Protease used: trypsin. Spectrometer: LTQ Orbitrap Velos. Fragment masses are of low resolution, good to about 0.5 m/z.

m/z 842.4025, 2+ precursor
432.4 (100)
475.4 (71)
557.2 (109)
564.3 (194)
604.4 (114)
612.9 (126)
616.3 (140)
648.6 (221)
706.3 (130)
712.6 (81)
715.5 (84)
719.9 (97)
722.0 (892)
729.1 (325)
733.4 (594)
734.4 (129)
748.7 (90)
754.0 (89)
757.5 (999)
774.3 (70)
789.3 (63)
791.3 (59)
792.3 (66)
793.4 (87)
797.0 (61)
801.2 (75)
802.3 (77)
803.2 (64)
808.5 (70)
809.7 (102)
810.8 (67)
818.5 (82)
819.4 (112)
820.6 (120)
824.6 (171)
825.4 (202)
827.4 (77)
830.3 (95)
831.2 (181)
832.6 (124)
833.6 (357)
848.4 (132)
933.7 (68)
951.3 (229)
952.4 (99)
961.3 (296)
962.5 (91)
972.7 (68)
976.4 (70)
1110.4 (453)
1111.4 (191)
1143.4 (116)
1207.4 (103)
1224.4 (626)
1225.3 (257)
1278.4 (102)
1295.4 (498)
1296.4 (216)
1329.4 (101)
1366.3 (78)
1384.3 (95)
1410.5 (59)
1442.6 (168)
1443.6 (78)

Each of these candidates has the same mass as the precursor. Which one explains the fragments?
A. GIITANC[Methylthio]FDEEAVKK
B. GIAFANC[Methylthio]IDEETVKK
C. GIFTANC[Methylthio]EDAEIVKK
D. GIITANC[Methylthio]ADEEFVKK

B
b and y ion matches: 3 for A, 14 for B, 5 for C and 1 for D.

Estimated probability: 0.90
Fragment assignments:
| m/z | ion |
|---|---|
| 757.5 | y13++ |
| 722.0 | y12++ |
| 1224.4 | y10 |
| 733.4 | y6 |
| 1295.4 | y11 |
| 1110.4 | y9 |
| 833.6 | prec-H2O++ |
| 961.3 | y8 |
| 1225.3 | y10 iso1 |
| 951.3 | b9 |
| 1296.4 | y11 iso1 |
| 1111.4 | y9 iso1 |
| 1442.6 | y12 |
| 848.4 | y7 |
| 706.3 | b7-NH3 |
| 734.4 | y6 iso1 |
| 612.9 | y10++ |
| 604.4 | y5 |
| 819.4 | b8-NH3 |
| 557.2 | b6-NH3 |
| 1207.4 | y10-NH3 |
| 1278.4 | y11-NH3 |
| 952.4 | b9 iso1 |
| 830.3 | y7-H2O |
| 962.5 | y8 iso1 |
| 1443.6 | y12 iso1 |
| 475.4 | y4 |